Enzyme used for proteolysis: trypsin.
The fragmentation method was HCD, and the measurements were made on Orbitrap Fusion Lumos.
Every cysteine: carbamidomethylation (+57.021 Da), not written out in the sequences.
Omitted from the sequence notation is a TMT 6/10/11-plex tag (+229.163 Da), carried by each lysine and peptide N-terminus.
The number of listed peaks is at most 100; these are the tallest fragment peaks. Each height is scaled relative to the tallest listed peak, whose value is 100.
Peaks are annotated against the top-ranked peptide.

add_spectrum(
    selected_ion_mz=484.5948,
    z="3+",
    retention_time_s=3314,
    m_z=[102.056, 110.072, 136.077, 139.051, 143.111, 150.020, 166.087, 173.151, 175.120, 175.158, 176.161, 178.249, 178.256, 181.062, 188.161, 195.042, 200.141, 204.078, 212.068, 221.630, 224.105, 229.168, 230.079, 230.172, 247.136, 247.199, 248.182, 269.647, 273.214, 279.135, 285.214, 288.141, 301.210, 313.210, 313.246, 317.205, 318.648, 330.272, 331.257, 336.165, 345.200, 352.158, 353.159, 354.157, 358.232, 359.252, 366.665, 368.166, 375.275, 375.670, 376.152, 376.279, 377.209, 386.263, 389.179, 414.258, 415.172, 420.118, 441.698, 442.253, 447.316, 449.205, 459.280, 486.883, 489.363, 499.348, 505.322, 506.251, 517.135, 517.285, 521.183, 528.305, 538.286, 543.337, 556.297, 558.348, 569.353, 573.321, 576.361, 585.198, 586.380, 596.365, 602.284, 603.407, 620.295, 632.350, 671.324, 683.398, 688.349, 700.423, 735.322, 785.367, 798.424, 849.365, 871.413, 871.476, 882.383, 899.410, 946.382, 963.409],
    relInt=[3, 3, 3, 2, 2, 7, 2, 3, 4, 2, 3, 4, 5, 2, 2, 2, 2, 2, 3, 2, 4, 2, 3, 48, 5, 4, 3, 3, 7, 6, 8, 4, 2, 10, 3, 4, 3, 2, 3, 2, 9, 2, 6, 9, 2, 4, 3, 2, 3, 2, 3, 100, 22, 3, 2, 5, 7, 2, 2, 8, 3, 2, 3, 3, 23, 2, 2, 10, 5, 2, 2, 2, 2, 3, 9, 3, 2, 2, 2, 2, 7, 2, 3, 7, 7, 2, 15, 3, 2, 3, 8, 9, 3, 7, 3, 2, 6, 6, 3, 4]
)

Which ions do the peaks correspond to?
102.06 imm E
230.17 cleaved tag
359.25 y1-NH3+
376.28 y1+
377.21 b1+
442.25 b2-CH4SO+
489.36 y2+
506.25 b2+
538.29 y7++
556.30 b3-CH4SO+
586.38 y3-NH3+
602.28 b3-H2O+
603.41 y3+
620.30 b3+
671.32 b4-CH4SO+
700.42 y4-NH3+
735.32 b4+
785.37 b5-CH4SO+
849.37 b5+
899.41 b6-CH4SO+
946.38 b6-NH3+
963.41 b6+

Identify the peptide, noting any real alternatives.
M[Oxidation]ENDNNLK
Probability correct: 99%
Runners-up: none close

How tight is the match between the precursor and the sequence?
+9.2 ppm, based on a calculated m/z of 484.5903.

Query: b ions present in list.
b1, b2, b3, b4, b5 and b6.

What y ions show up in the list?
y1, y2, y3 and y7.